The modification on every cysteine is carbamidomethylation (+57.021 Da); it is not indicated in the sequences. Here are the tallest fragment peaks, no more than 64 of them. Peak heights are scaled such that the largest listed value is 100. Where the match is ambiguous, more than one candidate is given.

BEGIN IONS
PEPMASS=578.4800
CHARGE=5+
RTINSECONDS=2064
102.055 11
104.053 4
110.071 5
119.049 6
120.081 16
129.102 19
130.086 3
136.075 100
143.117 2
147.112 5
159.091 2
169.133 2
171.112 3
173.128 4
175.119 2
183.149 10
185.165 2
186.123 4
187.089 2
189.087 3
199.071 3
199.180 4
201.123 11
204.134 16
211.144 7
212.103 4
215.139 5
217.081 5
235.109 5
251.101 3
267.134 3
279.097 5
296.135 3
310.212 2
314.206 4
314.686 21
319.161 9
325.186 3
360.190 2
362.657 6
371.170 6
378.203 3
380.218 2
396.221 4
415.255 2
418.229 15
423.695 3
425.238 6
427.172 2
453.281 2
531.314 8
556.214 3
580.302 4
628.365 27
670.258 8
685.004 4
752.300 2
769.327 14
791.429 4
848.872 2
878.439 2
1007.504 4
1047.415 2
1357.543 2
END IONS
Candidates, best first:
1. GTHMENVYDFYKPNLASEYPIVDGK at M+1, highly likely
Modified residues: none
Explained intensity: 80%
Bonds covered: 16 of 24
Protein: Hydroxymethylglutaryl-CoA synthase, mitochondrial (HMGCS2, P54868)
Neutral mass: 2887.364 Da (M+1 peak)
Order not shown by the fragments: G1-H3, Y8-D9, F10-Y11, K12-N14, L15-A16, S17-E18
Peak annotations: 136.075 -> immonium Y; 628.365 -> y6; 314.686 -> y6++; 129.102 -> y1-H2O; 120.081 -> immonium F; 204.134 -> y2; 418.229 -> y4; 769.327 -> b7; 102.055 -> immonium E; 183.149 -> PI-CO internal; 319.161 -> y3; 670.258 -> b6; 531.314 -> y5; 211.144 -> PI internal; 425.238 -> PIVD internal; 217.081 -> SE internal; 110.071 -> immonium H; 279.097 -> YD internal; 147.112 -> y1; 186.123 -> y2-H2O; 396.221 -> y7++; 1007.504 -> y9; 791.429 -> y7; 104.053 -> immonium M; 212.103 -> PN internal; 325.186 -> PNL internal; 296.135 -> b3; 199.071 -> SE-H2O internal; 189.087 -> SE-CO internal; 130.086 -> y1-NH3; 251.101 -> YD-CO internal; 556.214 -> b5; 453.281 -> KPNL internal; 1047.415 -> b9; 752.300 -> b7-NH3; 848.872 -> b14++; 427.172 -> b4; 1357.543 -> b11; 310.212 -> PIV internal

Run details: Source organism: Homo sapiens. enzyme=trypsin. The method of fragmentation was HCD.